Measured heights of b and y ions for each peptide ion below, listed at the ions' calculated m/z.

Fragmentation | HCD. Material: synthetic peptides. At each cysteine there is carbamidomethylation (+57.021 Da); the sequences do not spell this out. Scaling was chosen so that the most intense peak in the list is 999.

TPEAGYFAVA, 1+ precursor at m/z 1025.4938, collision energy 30
189.12 133 y2
199.11 533 b2
328.15 644 b3
399.19 566 b4
456.21 855 b5
619.27 999 b6
766.34 710 b7
837.38 843 b8
936.45 222 b9

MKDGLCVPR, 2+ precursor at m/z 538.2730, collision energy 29
175.12 30 y1
260.14 160 b2
272.17 130 y2
371.24 50 y3
375.17 110 b3
432.19 10 b4
472.75 440 y8^2
531.27 210 y4
545.28 30 b5
644.35 60 y5
701.38 360 y6
804.37 30 b7
816.40 999 y7
944.50 100 y8

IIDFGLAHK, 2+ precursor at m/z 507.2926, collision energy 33
147.11 30 y1
227.18 190 b2
284.17 200 y2
336.70 20 y6^2
342.20 100 b3
355.21 100 y3
394.21 30 y7^2
450.75 80 y8^2
468.29 30 y4
525.31 140 y5
672.38 250 y6
787.41 999 y7
900.49 210 y8

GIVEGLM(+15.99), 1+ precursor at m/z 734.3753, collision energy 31
166.05 999 y1
171.11 140 b2
270.18 180 b3
279.14 360 y2
336.16 290 y3
399.22 100 b4
456.25 130 b5
465.20 160 y4
564.27 100 y5
569.33 60 b6

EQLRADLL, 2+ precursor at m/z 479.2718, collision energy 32
132.10 884 y1
245.19 135 y2
258.11 77 b2
527.29 38 b4
587.35 192 y5
700.44 461 y6
713.36 999 b6
826.44 403 b7
828.49 77 y7

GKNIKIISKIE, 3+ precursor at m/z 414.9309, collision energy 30
148.06 859 y1
186.12 759 b2
261.14 330 y2
271.18 100 b5^2
295.18 90 y5^2
300.17 400 b3
327.72 370 b6^2
351.72 50 y6^2
389.24 300 y3
413.25 589 b4
415.77 200 y7^2
472.31 50 y8^2
476.27 999 y4
491.82 90 b9^2
529.33 300 y9^2
541.35 300 b5
548.37 60 b10^2
589.36 649 y5
593.38 20 y10^2
654.43 170 b6
702.44 230 y6
767.51 40 b7
830.53 100 y7
854.55 40 b8

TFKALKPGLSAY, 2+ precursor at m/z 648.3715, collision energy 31
182.08 619 y1
249.12 290 b2
253.12 180 y2
340.15 60 y3
377.22 130 b3
448.26 450 b4
478.80 30 b9^2
522.32 50 b10^2
524.31 749 y10^2
557.83 100 b11^2
561.34 320 b5
597.85 90 y11^2
607.31 999 y6
689.43 110 b6
735.40 320 y7
848.49 300 y8
919.52 689 y9
956.59 80 b9
1043.62 40 b10
1047.62 390 y10
1114.66 40 b11

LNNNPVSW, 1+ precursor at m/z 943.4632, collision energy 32
228.13 280 b2
292.13 769 y2
342.18 240 b3
456.22 579 b4
488.25 999 y4
553.27 200 b5
652.34 180 b6

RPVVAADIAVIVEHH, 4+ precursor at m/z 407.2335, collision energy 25
156.08 120 y1
226.65 20 b4^2
254.16 220 b2
261.13 10 y4^2
262.17 70 b5^2
293.14 90 y2
297.69 20 b6^2
306.51 10 y8^3
317.67 90 y5^2
353.23 999 b3
355.20 30 b7^2
367.20 50 y6^2
368.53 10 y10^3
392.21 30 y11^3
402.72 130 y7^2
411.75 30 b8^2
422.18 130 y3
447.26 40 b9^2
452.30 639 b4
459.26 120 y8^2
516.78 210 y9^2
521.25 340 y4
523.34 290 b5
552.30 220 y10^2
587.81 270 y11^2
594.37 40 b6
634.33 460 y5
637.35 20 y12^2
709.40 130 b7
733.40 260 y6
735.41 20 y14^2
804.44 330 y7
822.48 20 b8
893.52 40 b9
917.52 30 y8
1032.55 30 y9

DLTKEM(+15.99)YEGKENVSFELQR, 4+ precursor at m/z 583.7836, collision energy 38
175.12 869 y1
229.12 280 b2
303.18 290 y2
330.17 70 b3
346.69 60 y5^2
416.26 779 y3
545.30 839 y4
587.30 120 b5
653.84 60 y11^2
670.81 90 b11^2
692.37 959 y5
718.36 60 y12^2
727.83 140 b12^2
734.34 110 b6
779.40 999 y6
878.47 130 y7
992.52 130 y8
1121.56 120 y9
1306.68 40 y11